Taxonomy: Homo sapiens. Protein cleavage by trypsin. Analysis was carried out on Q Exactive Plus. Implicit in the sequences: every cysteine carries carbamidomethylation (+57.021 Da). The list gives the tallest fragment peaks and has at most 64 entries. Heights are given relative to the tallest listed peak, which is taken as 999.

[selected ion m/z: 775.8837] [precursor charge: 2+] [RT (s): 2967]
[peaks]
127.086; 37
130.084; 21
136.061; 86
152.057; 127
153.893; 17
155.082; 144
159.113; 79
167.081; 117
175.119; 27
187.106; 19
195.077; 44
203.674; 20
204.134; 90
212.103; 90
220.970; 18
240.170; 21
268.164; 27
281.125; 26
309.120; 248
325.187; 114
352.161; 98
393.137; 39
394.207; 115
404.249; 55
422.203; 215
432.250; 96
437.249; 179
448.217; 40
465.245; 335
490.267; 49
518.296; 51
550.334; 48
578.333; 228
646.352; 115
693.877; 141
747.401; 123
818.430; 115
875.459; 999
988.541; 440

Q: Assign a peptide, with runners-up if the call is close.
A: AS(ph)PNLIGATGANSLGK
Confidence in the match: 99%

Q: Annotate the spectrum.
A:
y2 204.134
y4 404.249
y5 518.296
y7 646.352
y8 747.401
y9 818.430
y10 875.459
y11 988.541
y1-NH3 130.084
y2-NH3 187.106
b4-H3PO4 352.161
b5-H3PO4 465.245
b6-H3PO4 578.333
PN internal 212.103
PNL internal 325.187

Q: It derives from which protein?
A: Myocyte-specific enhancer factor 2A (MEF2A, Q02078), residues 234 to 249.